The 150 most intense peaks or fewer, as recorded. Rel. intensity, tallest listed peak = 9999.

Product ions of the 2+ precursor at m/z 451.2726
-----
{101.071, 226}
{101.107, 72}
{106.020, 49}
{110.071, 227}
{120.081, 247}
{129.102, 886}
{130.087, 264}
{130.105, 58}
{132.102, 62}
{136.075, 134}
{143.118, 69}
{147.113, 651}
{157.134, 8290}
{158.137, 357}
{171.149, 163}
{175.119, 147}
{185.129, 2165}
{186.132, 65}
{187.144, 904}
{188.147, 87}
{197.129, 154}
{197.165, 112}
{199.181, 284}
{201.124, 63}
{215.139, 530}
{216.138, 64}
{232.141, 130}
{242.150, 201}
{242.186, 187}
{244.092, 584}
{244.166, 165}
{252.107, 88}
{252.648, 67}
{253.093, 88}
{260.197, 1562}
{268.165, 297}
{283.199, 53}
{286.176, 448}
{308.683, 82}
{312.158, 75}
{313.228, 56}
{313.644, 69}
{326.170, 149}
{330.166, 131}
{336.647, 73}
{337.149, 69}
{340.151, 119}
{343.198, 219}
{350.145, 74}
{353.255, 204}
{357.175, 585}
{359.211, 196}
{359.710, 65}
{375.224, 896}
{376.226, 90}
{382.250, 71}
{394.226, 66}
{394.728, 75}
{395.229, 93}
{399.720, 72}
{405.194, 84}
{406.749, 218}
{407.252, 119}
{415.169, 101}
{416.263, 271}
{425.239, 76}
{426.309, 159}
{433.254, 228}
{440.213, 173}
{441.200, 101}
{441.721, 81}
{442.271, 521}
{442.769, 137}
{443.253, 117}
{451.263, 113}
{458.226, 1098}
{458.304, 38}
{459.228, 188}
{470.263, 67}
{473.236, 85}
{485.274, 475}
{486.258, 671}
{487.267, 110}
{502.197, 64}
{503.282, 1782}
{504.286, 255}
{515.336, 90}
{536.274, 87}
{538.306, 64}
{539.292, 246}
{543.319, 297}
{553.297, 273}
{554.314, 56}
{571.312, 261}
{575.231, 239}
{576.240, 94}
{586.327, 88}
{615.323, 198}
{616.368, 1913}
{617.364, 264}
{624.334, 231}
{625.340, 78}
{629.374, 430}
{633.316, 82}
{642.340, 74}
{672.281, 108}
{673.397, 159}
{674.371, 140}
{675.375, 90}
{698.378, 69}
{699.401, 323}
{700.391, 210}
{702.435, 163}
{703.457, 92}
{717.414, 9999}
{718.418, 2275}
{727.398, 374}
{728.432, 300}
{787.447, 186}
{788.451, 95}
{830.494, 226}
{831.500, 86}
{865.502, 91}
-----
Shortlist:
* AITLQDLK, probability 0.99
Modified residues: none
Elemental formula: C40H72N10O13
Calculated monoisotopic mass: 900.5280 Da
Precursor error: +2.9 ppm
Matched intensity: 80%
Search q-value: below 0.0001
Interpreted peaks:
101.071,Q immonium
101.107,K immonium
129.102,y1-H2O
130.087,y1-NH3
130.105,y1-H2O isotope
147.113,y1
157.134,a2
158.137,a2 isotope
185.129,b2
186.132,b2 isotope
187.144,internal IT-CO
188.147,internal IT-CO isotope
197.129,internal IT-H2O
215.139,internal IT
242.150,internal LQ
242.186,y2-H2O
244.092,internal QD
260.197,y2
268.165,b3-H2O
286.176,b3
308.683,y5++
343.198,internal TLQ
357.175,internal LQD
359.211,y6++
359.710,y6++ isotope
375.224,y3
376.226,y3 isotope
406.749,y7-H2O++
407.252,y7-H2O++ isotope
442.271,precursor-H2O++
442.769,precursor-H2O++ isotope
458.226,internal TLQD
459.228,internal TLQD isotope
470.263,internal LQDL
485.274,y4-H2O
486.258,y4-NH3
503.282,y4
504.286,y4 isotope
616.368,y5
624.334,b6-H2O
625.340,b6-H2O isotope
642.340,b6
699.401,y6-H2O
700.391,y6-NH3
717.414,y6
718.418,y6 isotope
830.494,y7
831.500,y7 isotope

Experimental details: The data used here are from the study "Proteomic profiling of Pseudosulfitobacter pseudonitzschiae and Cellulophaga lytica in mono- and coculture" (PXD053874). The study's record names Cellulophaga lytica and Pseudosulfitobacter pseudonitzschiae. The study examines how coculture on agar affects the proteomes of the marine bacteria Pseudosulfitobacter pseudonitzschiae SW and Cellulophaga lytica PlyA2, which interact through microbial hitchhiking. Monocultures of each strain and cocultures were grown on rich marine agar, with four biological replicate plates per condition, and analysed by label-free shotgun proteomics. Conditions of this sample: material: cells from agar colonies; medium: RMAR agar (1.2% agar). Cleavage enzyme: trypsin. Note that the data were acquired on Orbitrap Exploris 480 with HCD fragmentation.